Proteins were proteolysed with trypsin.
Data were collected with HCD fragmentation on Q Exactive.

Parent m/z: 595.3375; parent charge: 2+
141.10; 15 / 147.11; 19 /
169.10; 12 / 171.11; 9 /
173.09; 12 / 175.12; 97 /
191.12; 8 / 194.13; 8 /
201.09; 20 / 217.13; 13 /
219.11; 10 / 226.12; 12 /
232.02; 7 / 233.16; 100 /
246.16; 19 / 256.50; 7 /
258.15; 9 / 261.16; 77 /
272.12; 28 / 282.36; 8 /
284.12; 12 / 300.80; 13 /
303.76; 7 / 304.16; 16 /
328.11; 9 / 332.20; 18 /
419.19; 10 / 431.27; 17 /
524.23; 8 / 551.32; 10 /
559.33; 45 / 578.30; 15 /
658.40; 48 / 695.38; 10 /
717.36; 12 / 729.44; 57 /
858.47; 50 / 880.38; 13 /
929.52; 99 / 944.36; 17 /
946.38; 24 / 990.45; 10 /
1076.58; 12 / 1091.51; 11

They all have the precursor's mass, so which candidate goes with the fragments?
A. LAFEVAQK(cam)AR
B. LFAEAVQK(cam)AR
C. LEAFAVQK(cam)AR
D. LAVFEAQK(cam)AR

B

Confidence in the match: strong
Peak assignments:
mz,ion
171.11,AV internal
173.09,AE-CO internal
175.12,y1
191.12,FA-CO internal
201.09,AE internal
219.11,FA internal
233.16,a2
246.16,y2
261.16,b2
272.12,AEA internal
332.20,b3
419.19,FAEA internal
431.27,y3
559.33,y4
658.40,y5
729.44,y6
858.47,y7
929.52,y8
1076.58,y9